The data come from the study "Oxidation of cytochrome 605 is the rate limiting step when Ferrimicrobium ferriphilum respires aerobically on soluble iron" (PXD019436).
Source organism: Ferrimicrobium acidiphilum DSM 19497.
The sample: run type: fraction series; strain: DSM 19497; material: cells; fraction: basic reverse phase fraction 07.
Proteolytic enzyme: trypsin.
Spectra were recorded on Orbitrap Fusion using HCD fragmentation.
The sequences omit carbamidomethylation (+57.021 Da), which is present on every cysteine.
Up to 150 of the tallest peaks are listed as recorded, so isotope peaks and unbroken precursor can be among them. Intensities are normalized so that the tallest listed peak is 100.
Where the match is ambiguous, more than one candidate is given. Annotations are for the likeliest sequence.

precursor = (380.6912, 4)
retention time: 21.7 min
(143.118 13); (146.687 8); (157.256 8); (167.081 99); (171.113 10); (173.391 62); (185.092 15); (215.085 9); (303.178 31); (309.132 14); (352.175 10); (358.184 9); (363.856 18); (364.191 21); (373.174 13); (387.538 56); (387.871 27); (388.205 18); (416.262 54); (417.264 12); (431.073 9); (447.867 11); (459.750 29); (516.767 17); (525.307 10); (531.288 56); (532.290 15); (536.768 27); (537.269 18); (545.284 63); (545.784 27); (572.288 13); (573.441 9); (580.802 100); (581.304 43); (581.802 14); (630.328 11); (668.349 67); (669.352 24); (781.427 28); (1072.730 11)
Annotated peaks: 303.178 -> y(3) +GRA; 416.262 -> y(4) +I; 531.288 -> y(5) +D; 668.349 -> y(6) +H; 781.427 -> y(7) +L; 459.750 -> y(8)++ +H; 516.767 -> y(9)++ +N; 545.284 -> y(10)++ +G; 363.856 -> y(10)+++; 580.802 -> y(11)++ +A; 387.538 -> y(11)+++; 630.328 -> y(12)++ +V; 536.768 -> y(10)-NH3++; 572.288 -> y(11)-NH3++; 143.118 -> internal VA-CO; 171.113 -> internal VA; 309.132 -> internal GNH; 364.191 -> y(10)+++ iso1; 387.871 -> y(11)+++ iso1; 388.205 -> y(11)+++ iso2; 417.264 -> y(4) iso1; 532.290 -> y(5) iso1; 537.269 -> y(10)-NH3++ iso1; 545.784 -> y(10)++ iso1; 581.304 -> y(11)++ iso1; 581.802 -> y(11)++ iso2; 669.352 -> y(6) iso1
Candidate sequences:
#1 EMVAGNHLHDIGRA - 99%
Modified residues: none
Theoretical neutral mass: 1518.7361 Da
Error: -0.3 ppm
Cleavages seen: 10 of 13
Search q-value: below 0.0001
Organism: Ferrimicrobium acidiphilum
Termini: one end was not made by the enzyme